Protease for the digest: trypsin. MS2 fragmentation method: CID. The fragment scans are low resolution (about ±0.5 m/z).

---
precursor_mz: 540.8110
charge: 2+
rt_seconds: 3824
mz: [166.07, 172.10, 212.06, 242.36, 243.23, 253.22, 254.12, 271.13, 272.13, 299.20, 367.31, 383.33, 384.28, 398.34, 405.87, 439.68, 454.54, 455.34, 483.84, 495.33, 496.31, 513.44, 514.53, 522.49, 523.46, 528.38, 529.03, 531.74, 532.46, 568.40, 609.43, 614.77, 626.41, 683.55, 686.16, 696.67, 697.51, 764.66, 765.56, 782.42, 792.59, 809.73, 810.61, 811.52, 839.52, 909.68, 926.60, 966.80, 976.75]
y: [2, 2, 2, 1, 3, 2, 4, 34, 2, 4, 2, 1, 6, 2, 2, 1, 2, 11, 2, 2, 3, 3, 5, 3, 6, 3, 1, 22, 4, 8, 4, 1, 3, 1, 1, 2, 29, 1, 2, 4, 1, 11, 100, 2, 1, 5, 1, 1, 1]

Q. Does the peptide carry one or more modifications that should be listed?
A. Yes, a heavy SILAC label on K11.

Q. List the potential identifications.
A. NGVIELGVGSK[+8.0142]
Estimated confidence: very high

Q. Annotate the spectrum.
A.
299.20: y3
398.34: y4
455.34: y5
568.40: y6
697.51: y7
810.61: y8
909.68: y9
483.84: y10²⁺
172.10: b2
271.13: b3
384.28: b4
513.44: b5
626.41: b6
782.42: b8
839.52: b9
253.22: b3-H2O
254.12: b3-NH3
496.31: b5-NH3
609.43: b6-NH3
765.56: b8-NH3
243.23: a3
531.74: prec-H2O²⁺

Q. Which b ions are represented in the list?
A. b2, b3, b4, b5, b6, b8 and b9.

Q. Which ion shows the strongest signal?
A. Peak at m/z 810.61, assigned y8: the last 8 residues (IELGVGSK), charge 1+.

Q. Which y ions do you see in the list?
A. y3, y4, y5, y6, y7, y8, y9 and y10.

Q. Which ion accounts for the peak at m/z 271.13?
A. Ion b3 is the peak at m/z 271.13: the first 3 residues (NGV), charge 1+.